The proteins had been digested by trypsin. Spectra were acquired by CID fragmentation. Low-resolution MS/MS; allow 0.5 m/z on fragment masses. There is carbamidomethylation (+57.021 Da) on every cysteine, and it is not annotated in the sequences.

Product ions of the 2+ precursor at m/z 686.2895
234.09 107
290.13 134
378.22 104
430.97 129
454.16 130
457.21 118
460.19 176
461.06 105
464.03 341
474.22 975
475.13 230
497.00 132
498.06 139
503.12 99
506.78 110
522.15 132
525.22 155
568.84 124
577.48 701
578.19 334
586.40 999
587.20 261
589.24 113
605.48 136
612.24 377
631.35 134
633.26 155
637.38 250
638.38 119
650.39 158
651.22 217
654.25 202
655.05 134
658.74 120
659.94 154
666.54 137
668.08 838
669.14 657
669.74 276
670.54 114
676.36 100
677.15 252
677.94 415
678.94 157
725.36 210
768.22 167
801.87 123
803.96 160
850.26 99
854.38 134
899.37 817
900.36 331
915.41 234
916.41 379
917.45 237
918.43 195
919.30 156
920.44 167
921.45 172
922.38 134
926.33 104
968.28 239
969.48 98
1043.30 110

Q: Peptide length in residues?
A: Residue count: 11.

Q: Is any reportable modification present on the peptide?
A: Modified: yes (oxidation on M5).

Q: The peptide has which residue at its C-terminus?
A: Arginine, R.

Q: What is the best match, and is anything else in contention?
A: TVQQM(ox)MDTMDR - 0.98

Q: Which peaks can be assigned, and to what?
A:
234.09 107 unassigned
290.13 134 y2
378.22 104 unassigned
430.97 129 unassigned
454.16 130 unassigned
457.21 118 b4
460.19 176 unassigned
461.06 105 unassigned
464.03 341 unassigned
474.22 975 unassigned
475.13 230 unassigned
497.00 132 unassigned
498.06 139 unassigned
503.12 99 unassigned
506.78 110 unassigned
522.15 132 y4
525.22 155 unassigned
568.84 124 unassigned
577.48 701 unassigned
578.19 334 unassigned
586.40 999 y9^2
587.20 261 unassigned
589.24 113 unassigned
605.48 136 unassigned
612.24 377 unassigned
631.35 134 unassigned
633.26 155 unassigned
637.38 250 y5
638.38 119 y5 isotope
650.39 158 unassigned
651.22 217 unassigned
654.25 202 unassigned
655.05 134 unassigned
658.74 120 unassigned
659.94 154 unassigned
666.54 137 unassigned
668.08 838 unassigned
669.14 657 unassigned
669.74 276 unassigned
670.54 114 unassigned
676.36 100 unassigned
677.15 252 parent-18^2
677.94 415 unassigned
678.94 157 unassigned
725.36 210 unassigned
768.22 167 y6
801.87 123 unassigned
803.96 160 unassigned
850.26 99 b7
854.38 134 unassigned
899.37 817 unassigned
900.36 331 unassigned
915.41 234 y7
916.41 379 unassigned
917.45 237 unassigned
918.43 195 unassigned
919.30 156 unassigned
920.44 167 unassigned
921.45 172 unassigned
922.38 134 unassigned
926.33 104 unassigned
968.28 239 unassigned
969.48 98 unassigned
1043.30 110 y8